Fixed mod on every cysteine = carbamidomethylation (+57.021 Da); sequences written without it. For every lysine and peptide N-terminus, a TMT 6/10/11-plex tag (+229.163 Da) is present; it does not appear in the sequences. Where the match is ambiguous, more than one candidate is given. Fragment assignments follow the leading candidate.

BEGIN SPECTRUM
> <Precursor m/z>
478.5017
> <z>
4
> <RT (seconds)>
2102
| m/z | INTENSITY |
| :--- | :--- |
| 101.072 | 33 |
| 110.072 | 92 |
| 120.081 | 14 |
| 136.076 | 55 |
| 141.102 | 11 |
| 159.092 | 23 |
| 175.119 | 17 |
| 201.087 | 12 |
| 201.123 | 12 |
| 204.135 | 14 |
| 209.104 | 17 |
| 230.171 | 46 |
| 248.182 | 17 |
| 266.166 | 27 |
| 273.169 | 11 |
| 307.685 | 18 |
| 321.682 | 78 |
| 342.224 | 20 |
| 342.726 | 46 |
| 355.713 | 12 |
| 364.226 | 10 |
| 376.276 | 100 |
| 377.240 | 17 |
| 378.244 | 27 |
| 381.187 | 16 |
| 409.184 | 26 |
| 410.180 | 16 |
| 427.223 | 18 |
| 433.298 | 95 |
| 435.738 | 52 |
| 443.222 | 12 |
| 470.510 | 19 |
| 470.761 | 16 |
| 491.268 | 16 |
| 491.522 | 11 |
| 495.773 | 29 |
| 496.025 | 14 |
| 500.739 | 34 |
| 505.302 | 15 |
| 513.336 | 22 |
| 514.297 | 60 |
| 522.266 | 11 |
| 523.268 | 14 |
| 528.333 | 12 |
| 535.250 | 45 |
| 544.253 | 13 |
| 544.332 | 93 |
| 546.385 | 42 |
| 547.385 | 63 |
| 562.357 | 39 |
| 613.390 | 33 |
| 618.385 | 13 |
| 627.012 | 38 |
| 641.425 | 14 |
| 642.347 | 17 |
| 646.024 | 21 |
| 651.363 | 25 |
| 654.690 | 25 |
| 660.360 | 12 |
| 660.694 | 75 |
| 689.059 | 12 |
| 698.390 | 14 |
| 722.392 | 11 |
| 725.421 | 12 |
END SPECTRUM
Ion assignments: 101.072 [immonium Q] | 110.072 [immonium H] | 120.081 [immonium F] | 136.076 [immonium Y] | 159.092 [immonium W] | 230.171 [cleaved tag] | 273.169 [y2-NH3++] | 376.276 [y1] | 377.240 [b1] | 443.222 [b6++] | 500.739 [b7++] | 535.250 [b8-H2O++] | 544.253 [b8++] | 562.357 [y2] | 725.421 [y3]
Possible sequences:
1) FEHGGQDSVYWK - confident, 98%
PTMs: only the fixed ones
Calculated monoisotopic mass: 1909.9728 Da
Intensity explained: 29%
Cleavages seen: 7 of 11
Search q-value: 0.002
Protein match: F-box protein 2 (Fbxo2, A0A8I6A9Y7)
Taxon: Rattus norvegicus
Observed mass: 1909.978 Da
Residues the ladder does not order: E2-Q6

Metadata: The sample material stems from Rattus norvegicus. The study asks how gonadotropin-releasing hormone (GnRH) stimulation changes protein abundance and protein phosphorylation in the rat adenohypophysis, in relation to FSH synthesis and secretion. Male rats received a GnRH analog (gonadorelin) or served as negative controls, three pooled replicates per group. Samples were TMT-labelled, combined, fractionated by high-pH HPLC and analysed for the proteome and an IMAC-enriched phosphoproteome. Recorded for this sample: material: adenohypophysis; multiplexed conditions: negative control and GnRH (gonadorelin) treated. The digestion used trypsin. Instrument: Q Exactive HF, HCD.